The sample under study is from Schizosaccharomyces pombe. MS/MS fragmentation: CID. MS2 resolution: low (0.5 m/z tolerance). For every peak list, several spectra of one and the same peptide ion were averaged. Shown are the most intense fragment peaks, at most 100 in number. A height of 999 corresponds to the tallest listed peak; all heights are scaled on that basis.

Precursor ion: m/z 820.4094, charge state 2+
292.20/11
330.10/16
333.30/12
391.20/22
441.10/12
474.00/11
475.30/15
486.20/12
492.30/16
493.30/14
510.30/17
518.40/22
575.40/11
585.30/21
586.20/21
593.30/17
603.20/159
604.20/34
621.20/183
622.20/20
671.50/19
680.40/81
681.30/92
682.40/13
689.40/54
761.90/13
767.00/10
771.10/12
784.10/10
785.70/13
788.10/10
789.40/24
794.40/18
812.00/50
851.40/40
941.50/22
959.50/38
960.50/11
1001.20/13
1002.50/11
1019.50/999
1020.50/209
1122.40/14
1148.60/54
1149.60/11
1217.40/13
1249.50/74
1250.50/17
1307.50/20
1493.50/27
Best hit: VYQTEPAGIYNAWK
Estimated probability: 0.99
Formula: C77H110N18O22
Bond coverage: 8 of 13
Annotation:
1019.50: y9
1020.50: y9 M+1
621.20: b5
603.20: b5-18
681.30: y5
680.40: y12-18^2
1249.50: y11
689.40: y12^2
1148.60: y10
851.40: y7
959.50: b9
1493.50: b13
789.40: b7
518.40: y4
391.20: b3
941.50: b9-18
622.20: b5 M+1
1250.50: y11 M+1
682.40: y5 M+1
960.50: b9 M+1
1149.60: y10 M+1